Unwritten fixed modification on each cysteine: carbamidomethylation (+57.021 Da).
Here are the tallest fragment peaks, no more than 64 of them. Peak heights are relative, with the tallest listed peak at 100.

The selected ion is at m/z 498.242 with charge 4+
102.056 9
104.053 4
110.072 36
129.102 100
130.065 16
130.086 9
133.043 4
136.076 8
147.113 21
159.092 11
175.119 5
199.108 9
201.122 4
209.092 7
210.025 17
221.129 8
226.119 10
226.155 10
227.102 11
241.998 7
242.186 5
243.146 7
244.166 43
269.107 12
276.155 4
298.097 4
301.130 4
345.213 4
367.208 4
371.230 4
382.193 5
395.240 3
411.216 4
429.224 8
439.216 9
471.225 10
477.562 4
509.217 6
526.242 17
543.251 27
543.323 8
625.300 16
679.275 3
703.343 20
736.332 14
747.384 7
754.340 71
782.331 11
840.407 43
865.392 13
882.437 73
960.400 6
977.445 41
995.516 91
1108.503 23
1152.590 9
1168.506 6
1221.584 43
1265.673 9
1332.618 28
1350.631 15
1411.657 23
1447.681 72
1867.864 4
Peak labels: y1 at 147.113, y2 at 244.166, y3 at 345.213, y6 at 703.343, y7 at 840.407, y9 at 1108.503, y10 at 1221.584, y11 at 1350.631, y12 at 1447.681, b2 at 243.146, b3 at 429.224, y1-H2O at 129.102, y1-NH3 at 130.086, y2-H2O at 226.155, y11-H2O at 1332.618, b2-NH3 at 226.119, b3-H2O at 411.216, b4-NH3 at 526.242, int. PT at 199.108, int. PE-H2O at 209.092, int. PE at 227.102, int. MH at 269.107, int. HC at 298.097, int. WN at 301.130, int. IMH at 382.193, int. PEIM at 471.225, imm(E) at 102.056, imm(M) at 104.053, imm(H) at 110.072, imm(C(cam)) at 133.043, imm(W) at 159.092
Candidate: NKWNPEIMHHCPTTPK 99%
PTMs: only the fixed ones
Observed mass: 1988.939 Da

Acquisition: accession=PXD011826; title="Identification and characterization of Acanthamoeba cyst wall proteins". In terms of species, the sample is from Acanthamoeba castellanii str. Neff. Experimental condition: strain: Neff; material: purified mature cyst walls. Proteins were cut into peptides with trypsin.